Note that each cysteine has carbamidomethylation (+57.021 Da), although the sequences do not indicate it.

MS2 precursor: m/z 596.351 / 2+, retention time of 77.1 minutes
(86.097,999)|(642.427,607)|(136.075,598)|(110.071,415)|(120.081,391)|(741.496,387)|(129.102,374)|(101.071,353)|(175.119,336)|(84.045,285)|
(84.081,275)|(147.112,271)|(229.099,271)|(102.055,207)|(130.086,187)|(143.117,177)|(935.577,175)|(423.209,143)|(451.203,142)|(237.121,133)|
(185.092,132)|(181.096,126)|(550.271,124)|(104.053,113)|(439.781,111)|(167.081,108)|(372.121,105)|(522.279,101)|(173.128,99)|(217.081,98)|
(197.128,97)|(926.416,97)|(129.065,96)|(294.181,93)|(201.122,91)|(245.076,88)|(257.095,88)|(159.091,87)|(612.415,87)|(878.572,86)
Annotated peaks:
84.045 → imm. Q-NH3
86.097 → imm. L/I
101.071 → a2
110.071 → imm. H
129.065 → b2
175.119 → y1
423.209 → a5
439.781 → y8++
451.203 → b5
522.279 → a6
550.271 → b6
642.427 → y6
741.496 → y7
935.577 → y9
Suggested sequence: AGQGHVGLALLR
Match probability: 99%
Other possibilities: none
PTMs: none
Chemical formula: C52H90N18O14
Monoisotopic mass: 1190.6884 Da
Intensity explained: 49%
Cleavages seen: 6 of 11
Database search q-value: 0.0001
Species: Mus musculus
Observed mass: 1190.687 Da
Residues whose order the peaks leave open: A1-G2, G7-L11

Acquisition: Biological source: Mus musculus. Conditions of this sample: genotype: wild type. The proteins had been digested by trypsin. Spectra from Q Exactive Plus, fragmentation method HCD.